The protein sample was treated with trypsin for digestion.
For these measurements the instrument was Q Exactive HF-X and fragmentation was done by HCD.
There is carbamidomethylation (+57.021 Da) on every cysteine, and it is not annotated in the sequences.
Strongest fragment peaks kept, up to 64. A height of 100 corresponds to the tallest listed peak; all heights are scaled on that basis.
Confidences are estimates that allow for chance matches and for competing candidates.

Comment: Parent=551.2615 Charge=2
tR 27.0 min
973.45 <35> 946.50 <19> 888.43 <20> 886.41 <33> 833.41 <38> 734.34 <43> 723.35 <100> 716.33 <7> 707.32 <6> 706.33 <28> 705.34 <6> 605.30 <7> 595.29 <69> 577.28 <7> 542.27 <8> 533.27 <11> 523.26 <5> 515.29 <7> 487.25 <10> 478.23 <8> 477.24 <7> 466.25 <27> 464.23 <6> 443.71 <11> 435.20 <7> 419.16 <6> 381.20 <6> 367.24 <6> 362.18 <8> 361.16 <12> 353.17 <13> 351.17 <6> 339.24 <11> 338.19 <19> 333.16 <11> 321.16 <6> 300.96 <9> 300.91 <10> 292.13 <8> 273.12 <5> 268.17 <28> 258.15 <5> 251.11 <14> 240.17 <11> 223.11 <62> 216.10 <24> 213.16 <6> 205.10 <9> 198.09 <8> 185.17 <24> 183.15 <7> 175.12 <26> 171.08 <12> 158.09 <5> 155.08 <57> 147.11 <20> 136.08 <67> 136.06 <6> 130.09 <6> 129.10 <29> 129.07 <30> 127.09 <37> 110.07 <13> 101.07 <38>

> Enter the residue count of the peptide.
It contains 9 residues.

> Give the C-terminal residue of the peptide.
Arginine, i.e. R.

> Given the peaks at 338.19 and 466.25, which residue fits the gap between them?
The gap comes to 128.06. The residue that fits is glutamine (Q), residue mass 128.06.

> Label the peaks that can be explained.
101.07,a2
129.07,b2
136.08,Y immonium
158.09,y1-NH3
175.12,y1
198.09,b3-H2O
216.10,b3
223.11,internal-SY-CO
251.11,internal-SY
292.13,internal-YQ
321.16,y2-NH3
338.19,y2
353.17,y5-H2O 2+
361.16,b4-H2O
362.18,y5 2+
435.20,y6-NH3 2+
443.71,y6 2+
466.25,y3
478.23,y7-H2O 2+
577.28,y4-H2O
595.29,y4
705.34,y5-H2O
706.33,y5-NH3
723.35,y5
886.41,y6
973.45,y7

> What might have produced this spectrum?
1. GASYQEQYR (confidence 99%)
Probably co-isolated: GPLVEQNSEK (2+), giving y1 147.11, b2 155.08, b3 268.17, b4 367.24, y4 477.24, y5 605.30, y6 734.34, y7 833.41, y8 946.50